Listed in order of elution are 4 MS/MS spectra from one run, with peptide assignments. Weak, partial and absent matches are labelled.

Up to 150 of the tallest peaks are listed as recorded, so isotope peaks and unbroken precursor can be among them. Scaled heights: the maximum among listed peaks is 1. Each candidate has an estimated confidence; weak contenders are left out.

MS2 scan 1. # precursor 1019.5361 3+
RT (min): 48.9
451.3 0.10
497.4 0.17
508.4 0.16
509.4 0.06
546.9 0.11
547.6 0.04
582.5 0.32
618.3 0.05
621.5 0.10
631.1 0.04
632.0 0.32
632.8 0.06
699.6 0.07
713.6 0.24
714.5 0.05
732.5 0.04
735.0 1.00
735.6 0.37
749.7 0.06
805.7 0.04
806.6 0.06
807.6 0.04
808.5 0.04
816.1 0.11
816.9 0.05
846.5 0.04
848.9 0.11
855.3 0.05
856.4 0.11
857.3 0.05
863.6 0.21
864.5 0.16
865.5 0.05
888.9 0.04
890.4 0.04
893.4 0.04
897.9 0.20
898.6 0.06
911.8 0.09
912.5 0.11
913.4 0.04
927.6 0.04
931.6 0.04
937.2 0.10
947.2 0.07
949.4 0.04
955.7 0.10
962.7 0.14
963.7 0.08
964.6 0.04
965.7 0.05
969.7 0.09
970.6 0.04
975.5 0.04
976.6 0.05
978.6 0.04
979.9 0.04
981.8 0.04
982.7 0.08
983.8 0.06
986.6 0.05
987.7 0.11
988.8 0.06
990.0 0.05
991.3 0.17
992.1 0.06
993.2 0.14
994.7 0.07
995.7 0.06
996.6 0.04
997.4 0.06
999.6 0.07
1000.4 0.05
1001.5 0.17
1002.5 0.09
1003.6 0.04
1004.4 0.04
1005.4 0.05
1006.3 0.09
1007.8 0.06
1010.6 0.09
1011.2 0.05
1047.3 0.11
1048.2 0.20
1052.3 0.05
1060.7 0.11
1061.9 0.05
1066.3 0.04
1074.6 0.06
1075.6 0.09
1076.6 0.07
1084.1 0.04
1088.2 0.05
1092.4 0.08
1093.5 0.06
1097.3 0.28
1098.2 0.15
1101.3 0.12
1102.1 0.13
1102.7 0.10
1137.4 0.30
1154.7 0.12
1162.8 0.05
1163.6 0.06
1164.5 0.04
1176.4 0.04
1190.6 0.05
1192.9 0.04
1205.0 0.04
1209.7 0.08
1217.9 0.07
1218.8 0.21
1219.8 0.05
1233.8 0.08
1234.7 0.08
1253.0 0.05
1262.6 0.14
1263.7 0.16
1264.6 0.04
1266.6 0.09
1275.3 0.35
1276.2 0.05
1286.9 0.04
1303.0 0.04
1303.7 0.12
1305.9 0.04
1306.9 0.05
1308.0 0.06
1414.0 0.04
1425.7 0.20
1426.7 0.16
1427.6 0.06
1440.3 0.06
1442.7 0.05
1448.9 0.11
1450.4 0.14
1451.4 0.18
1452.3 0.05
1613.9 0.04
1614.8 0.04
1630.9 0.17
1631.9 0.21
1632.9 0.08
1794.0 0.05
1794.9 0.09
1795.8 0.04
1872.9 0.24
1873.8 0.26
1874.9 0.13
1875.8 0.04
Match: [+304.2071]-YESGDHVAVYPAN[+0.9840]DSALVNQLGK[+304.2071] (75%); else [+304.2071]-YESGDHVAVYPANDSALVN[+0.9840]QLGK[+304.2071] (15%); else something unlisted (10%)
Annotated peaks for the first candidate:
451.3 y1
497.4 b6^2+
508.4 y2
509.4 y2 iso1
546.9 b7^2+
582.5 b8^2+
621.5 y3
632.0 b9^2+
713.6 b10^2+
856.4 b5
857.3 b5 iso1
863.6 y5
897.9 y14^2+
912.5 b14^2+
962.7 y6
963.7 y6 iso1
975.5 b6-H2O
1048.2 b17^2+
1074.6 b7-H2O
1075.6 y7
1076.6 y7 iso1
1101.3 y18^2+
1154.7 b19^2+
1163.6 b8
1164.5 b8 iso1
1218.8 b20^2+
1233.8 y9
1234.7 a9
1262.6 b9
1275.3 b21^2+
1303.7 b22^2+
1425.7 b10
1426.7 b10 iso1
1631.9 y13
1632.9 y13 iso1
1794.9 y14
1795.8 y14 iso1

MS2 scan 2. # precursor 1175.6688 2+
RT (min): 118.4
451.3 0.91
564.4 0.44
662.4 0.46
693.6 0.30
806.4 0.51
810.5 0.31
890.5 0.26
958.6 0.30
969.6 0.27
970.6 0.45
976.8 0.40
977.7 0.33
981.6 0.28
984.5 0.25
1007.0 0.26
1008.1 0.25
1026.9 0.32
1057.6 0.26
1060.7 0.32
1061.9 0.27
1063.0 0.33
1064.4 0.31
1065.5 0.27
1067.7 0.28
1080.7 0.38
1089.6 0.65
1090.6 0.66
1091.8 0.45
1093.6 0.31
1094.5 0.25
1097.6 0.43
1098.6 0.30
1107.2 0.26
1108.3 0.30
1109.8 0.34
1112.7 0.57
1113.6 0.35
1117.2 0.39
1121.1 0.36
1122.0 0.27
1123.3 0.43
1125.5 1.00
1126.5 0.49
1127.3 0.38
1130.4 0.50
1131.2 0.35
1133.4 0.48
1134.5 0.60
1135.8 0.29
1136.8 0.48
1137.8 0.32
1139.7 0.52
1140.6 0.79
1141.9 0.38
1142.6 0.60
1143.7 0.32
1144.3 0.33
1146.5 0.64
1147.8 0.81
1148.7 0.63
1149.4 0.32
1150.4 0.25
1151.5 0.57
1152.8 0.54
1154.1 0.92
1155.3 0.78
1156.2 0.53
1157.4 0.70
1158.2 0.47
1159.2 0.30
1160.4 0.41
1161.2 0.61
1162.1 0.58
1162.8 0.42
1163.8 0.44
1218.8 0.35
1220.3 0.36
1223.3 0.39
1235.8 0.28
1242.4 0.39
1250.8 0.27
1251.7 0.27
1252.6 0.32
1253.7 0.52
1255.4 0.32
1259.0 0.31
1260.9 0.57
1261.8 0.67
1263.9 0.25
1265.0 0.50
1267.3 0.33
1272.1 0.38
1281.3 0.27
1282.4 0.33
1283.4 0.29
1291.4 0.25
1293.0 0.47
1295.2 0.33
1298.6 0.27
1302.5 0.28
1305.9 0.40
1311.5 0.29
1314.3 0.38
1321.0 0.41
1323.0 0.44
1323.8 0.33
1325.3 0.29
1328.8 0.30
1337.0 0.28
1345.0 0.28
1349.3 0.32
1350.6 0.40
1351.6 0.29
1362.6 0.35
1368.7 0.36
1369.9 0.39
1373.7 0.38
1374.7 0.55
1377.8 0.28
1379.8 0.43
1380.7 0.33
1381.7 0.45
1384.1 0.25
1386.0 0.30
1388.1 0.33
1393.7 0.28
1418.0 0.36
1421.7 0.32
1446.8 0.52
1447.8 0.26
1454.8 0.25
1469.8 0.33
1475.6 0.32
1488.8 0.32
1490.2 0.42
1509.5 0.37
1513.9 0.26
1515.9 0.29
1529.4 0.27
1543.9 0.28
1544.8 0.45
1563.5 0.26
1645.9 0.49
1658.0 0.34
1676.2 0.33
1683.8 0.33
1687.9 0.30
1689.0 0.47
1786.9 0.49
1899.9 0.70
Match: [+304.2071]-IEDN[+0.9840]SLLYQYLEIK[+304.2071] (70%); else something unlisted (30%)
Annotated peaks:
451.3 y1
564.4 y2
662.4 b3
693.6 y3
806.4 y4
969.6 y5
1090.6 b7
1091.8 b7 iso1
1097.6 y6
1098.6 y6 iso1
1253.7 b8
1373.7 y8
1381.7 b9
1544.8 b10
1658.0 b11
1689.0 y11
1786.9 b12

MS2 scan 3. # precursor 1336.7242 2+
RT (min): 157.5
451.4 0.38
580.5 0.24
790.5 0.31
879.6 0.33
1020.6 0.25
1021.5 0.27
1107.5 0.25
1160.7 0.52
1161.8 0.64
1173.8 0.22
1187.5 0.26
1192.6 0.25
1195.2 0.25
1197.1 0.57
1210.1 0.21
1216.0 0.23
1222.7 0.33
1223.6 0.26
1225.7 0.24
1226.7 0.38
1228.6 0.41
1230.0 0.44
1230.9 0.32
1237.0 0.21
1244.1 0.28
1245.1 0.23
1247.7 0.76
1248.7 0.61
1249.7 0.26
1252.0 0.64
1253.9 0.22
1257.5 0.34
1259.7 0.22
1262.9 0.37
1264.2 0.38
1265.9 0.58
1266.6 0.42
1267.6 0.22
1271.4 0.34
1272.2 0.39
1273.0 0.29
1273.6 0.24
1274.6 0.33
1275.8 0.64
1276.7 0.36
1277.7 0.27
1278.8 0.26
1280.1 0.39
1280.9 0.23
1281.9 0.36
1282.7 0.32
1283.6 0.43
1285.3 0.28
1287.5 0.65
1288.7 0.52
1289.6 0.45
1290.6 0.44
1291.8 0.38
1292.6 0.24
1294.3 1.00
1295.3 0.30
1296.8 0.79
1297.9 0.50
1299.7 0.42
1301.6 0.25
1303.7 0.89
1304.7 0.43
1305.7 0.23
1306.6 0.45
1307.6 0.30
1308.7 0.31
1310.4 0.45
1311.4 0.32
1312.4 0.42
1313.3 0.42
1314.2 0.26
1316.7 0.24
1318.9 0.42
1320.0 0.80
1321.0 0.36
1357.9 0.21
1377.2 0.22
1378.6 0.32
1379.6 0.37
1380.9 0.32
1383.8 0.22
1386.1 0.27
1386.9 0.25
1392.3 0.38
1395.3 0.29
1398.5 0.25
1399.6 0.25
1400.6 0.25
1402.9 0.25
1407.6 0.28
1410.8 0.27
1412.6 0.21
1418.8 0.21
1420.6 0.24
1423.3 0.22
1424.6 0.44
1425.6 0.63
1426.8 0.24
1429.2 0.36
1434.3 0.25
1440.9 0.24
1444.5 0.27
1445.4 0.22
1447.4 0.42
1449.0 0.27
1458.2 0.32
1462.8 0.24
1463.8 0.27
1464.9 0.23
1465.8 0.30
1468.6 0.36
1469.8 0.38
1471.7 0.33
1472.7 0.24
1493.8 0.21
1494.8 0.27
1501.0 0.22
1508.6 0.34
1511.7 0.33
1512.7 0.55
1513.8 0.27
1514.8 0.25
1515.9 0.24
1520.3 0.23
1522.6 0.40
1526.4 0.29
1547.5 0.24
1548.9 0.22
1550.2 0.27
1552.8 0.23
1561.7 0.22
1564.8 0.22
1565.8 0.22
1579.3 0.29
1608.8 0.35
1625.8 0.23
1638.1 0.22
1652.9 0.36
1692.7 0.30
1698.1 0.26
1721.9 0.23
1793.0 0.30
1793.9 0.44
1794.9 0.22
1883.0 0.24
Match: [+304.2071]-ILGSDTESWMSPLAWLEK[+304.2071] via the M+1 peak (70%); else something unlisted (30%)
Annotated peaks:
451.4 y1
580.5 y2
790.5 b5
879.6 y4
1020.6 b7
1107.5 b8
1160.7 y7
1247.7 y8
1248.7 y8 iso1
1378.6 y9
1424.6 b10
1493.8 b11-H2O
1511.7 b11
1564.8 y10
1565.8 y10 iso1
1608.8 b12
1721.9 b13
1793.0 b14

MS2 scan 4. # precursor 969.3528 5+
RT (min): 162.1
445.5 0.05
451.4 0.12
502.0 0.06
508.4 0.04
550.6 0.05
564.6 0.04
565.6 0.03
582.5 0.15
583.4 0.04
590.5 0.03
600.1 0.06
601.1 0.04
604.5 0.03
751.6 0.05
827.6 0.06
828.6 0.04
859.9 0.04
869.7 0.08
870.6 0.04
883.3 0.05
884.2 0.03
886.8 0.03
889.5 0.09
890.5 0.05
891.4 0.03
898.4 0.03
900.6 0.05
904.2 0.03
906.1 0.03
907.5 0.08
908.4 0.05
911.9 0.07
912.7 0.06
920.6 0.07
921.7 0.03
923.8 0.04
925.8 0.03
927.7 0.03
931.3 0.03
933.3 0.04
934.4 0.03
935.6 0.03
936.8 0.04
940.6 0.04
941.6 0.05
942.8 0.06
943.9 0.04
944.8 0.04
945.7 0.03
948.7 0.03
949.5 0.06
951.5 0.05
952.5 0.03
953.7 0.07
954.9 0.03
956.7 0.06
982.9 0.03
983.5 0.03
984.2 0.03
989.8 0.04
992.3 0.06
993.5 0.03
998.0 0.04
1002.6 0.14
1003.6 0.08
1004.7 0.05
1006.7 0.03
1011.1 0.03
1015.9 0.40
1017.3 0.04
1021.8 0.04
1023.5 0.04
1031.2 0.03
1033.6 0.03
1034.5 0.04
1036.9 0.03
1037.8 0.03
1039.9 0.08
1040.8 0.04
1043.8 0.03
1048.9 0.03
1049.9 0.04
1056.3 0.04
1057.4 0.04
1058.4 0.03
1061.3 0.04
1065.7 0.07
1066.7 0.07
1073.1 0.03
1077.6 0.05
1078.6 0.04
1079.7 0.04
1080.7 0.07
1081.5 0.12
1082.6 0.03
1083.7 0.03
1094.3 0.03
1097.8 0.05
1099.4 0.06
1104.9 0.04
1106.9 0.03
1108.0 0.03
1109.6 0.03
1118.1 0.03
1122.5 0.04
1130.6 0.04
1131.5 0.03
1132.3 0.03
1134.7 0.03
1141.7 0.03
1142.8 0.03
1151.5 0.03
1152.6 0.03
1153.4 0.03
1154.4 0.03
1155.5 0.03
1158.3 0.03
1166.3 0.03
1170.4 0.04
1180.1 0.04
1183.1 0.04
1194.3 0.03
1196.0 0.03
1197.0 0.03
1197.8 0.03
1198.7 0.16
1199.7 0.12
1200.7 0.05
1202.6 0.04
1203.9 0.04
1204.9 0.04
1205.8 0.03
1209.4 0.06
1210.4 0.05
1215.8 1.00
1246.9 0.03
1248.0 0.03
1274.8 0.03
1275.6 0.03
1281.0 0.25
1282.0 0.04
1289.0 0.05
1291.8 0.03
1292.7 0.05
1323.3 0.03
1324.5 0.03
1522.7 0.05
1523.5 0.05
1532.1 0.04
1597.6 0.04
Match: [+304.2071]-AVDVAELPVPPGFPPIQGLEATK[+304.2071]PTQQSLVGVLETAMK[+304.2071] via the M+2 peak (80%); else something unlisted (20%)
Annotated peaks:
451.4 y1
582.5 y2
583.4 y2 iso1
590.5 b3
889.5 b6
890.5 b6 iso1
1002.6 b7
1003.6 b7 iso1
1198.7 b9
1199.7 b9 iso1

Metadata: The origin of the sample is Homo sapiens. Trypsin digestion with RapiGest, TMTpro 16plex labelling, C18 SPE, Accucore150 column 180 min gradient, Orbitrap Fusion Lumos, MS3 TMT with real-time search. The sample: strain: HEK293T; material: cultured cells; extract: AHA-labelled newly synthesized proteins, streptavidin enrichment. For digestion, trypsin was used. The fragmentation method was CID, and the measurements were made on Orbitrap Fusion Lumos. MS2 resolution: low (0.5 m/z tolerance).